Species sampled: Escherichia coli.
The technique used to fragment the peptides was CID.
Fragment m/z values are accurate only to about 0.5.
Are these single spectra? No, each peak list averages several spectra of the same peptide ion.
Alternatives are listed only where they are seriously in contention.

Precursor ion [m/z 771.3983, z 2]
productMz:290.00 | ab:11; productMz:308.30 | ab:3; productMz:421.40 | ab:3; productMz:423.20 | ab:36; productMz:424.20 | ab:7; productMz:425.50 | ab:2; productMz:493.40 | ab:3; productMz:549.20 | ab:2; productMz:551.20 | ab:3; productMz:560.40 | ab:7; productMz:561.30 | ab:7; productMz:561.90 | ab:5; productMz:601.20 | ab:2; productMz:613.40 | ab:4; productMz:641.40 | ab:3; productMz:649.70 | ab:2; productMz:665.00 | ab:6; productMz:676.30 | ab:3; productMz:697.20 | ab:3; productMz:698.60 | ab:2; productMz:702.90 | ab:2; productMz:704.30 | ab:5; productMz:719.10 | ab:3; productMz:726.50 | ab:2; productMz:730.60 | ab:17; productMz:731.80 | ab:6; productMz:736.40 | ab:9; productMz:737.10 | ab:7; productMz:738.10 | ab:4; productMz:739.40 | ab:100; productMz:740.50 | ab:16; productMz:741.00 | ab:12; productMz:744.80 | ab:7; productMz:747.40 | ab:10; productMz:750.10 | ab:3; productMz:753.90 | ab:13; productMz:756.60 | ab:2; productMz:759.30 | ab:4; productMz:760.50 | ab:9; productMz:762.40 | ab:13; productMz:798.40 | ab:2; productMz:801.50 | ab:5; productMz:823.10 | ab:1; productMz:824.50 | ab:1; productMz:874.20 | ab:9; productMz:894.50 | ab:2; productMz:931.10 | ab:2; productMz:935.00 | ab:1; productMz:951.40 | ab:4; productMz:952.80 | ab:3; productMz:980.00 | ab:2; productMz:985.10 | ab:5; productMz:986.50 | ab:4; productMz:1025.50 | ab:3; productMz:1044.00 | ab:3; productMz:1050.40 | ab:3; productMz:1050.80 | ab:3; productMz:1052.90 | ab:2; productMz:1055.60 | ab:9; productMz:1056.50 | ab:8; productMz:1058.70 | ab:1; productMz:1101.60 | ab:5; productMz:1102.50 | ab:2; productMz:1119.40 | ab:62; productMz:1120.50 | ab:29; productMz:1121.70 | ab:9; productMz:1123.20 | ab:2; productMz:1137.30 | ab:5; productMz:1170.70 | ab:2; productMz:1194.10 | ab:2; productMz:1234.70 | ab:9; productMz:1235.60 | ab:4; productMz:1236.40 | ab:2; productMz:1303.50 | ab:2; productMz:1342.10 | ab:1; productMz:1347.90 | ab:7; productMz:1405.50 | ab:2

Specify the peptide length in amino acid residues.
It contains 14 residues.

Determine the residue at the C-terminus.
That is arginine (R).

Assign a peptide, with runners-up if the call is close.
HGLDPAQM(+15.99)ALAFVR (confidence 99%)

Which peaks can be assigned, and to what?
290.00 is b_3-H2O | 308.30 is b_3 | 421.40 is y_3 | 423.20 is b_4 | 424.20 is b_4 iso1 | 560.40 is y_10(2+) | 676.30 is y_6 | 762.40 is precursor-H2O(2+) | 1050.40 is b_10 | 1101.60 is y_10-H2O | 1102.50 is y_10-H2O iso1 | 1119.40 is y_10 | 1120.50 is y_10 iso1 | 1234.70 is y_11 | 1235.60 is y_11 iso1 | 1347.90 is y_12

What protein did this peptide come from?
Protein tas (tas, P0A9T4), residues 284 to 297.